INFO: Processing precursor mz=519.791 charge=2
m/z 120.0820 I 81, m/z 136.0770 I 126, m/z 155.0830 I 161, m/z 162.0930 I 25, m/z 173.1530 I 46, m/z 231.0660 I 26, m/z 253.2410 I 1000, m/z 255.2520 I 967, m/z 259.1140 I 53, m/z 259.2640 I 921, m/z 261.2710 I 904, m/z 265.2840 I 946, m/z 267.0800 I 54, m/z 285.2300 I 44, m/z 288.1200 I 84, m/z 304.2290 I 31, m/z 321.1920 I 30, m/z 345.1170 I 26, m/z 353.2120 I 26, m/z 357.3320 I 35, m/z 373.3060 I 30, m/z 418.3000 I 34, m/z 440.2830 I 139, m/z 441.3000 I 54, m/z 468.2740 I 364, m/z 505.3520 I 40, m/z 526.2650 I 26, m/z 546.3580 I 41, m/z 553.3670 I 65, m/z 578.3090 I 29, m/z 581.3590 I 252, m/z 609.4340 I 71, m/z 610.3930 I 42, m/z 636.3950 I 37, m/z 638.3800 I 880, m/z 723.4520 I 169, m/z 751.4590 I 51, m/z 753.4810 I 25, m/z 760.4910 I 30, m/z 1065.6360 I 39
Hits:
1. [TMTpro]-YLGIPGD, 90%
PTMs: a TMTpro tag on the N-terminus
Molecular formula: C42[13C]7H76N8[15N]2O14
Theoretical neutral mass: 1037.5718 Da
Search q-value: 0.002
Peptide ends: one end was not made by the enzyme
Stretches of unproven order: P5-D7
Fragment assignments: y3 (288.1200) | b1 (468.2740) | b2 (581.3590) | b3 (638.3800) | b4 (751.4590) | a1 (440.2830) | a2 (553.3670) | a3 (610.3930) | imm(Y) (136.0770)

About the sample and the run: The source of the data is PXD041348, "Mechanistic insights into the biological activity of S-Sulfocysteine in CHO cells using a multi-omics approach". The sample is from Cricetulus griseus. The sample: run type: fraction series; strain: CHO-K1 GS; material: cells; extract: tryptic peptides, high pH reversed-phase fraction; fraction: fraction 2. Proteolytic enzyme: trypsin. The measurements were made on timsTOF Pro.